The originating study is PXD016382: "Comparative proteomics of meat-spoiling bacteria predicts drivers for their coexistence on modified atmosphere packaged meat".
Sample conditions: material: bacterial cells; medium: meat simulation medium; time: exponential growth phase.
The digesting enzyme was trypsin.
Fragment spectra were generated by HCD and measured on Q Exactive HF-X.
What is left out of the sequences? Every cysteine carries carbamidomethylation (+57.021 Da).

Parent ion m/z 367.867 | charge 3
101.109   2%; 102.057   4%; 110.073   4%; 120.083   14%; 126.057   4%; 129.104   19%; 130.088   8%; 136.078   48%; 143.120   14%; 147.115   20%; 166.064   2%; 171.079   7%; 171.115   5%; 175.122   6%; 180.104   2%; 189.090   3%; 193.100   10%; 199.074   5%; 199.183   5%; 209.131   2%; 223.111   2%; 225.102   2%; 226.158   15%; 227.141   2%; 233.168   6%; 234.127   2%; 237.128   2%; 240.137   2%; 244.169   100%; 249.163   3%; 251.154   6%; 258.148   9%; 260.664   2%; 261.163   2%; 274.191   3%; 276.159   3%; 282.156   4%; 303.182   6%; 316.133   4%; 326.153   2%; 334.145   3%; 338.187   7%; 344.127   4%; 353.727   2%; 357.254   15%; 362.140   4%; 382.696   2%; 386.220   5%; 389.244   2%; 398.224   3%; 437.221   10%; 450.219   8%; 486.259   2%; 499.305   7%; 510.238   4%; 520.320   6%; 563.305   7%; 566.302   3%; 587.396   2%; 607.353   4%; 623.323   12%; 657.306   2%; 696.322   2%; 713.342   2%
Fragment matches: 147.115 is y1 +K, 276.159 is y2 +E, 389.244 is y3 +I, 251.154 is b2 +IH, 398.224 is b3 +F, 713.342 is b6 +SNN, 129.104 is y1-H2O, 130.088 is y1-NH3, 258.148 is y2-H2O, 486.259 is y4-NH3, 234.127 is b4-H2O^2, 696.322 is b6-NH3, 101.109 is imm K, 102.057 is imm E, 110.073 is imm H, 120.083 is imm F
Peptide matches:
1. IHFSNNIEK: 99%
Mods: none | Elemental formula: C49H76N14O15 | Theoretical neutral mass: 1100.5615 Da | Explained intensity: 21% | Bonds covered: 5 of 8 | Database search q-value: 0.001 | Source protein: Uncharacterized protein (CNY62_02905, A0A291BW23) | Location: 156-164 | Taxon: Brochothrix thermosphacta | Measured neutral mass: 1100.579 Da | Order taken from the database: I1-H2, S4-N6